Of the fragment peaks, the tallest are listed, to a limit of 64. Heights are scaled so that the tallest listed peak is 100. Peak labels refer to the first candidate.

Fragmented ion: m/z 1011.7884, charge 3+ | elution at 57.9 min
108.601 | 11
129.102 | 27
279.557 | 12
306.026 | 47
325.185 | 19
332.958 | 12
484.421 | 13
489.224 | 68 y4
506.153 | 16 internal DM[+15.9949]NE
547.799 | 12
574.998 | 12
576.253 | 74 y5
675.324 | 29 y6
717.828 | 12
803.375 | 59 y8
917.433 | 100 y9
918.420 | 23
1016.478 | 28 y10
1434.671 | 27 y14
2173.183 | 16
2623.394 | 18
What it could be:
1) SLKFDGM[+15.9949]WIDM[+15.9949]NEPSSFVNGAVSPGC[+57.0215]R (confidence 90%)
Modified residues: oxidation on M7, oxidation on M11 and carbamidomethylation on C26 | Elemental formula: C130H197N35O43S3 | Precursor mass error: -1.1 ppm | Explained intensity: 63% | Protein: Maltase-glucoamylase (MGAM, O43451) | Measured neutral mass: 3032.343 Da | Order not shown by the fragments: S1-E13, P14-F17, G20-A21, P24-R27

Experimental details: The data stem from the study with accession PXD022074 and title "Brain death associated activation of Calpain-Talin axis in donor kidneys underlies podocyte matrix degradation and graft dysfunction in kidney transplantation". The sample was sourced from Homo sapiens. Recorded for this sample: run type: fraction series; material: kidney cortex biopsy, pooled; fraction: gel slice 03. Digestion of the proteins employed trypsin. Analysis was carried out on Q Exactive HF.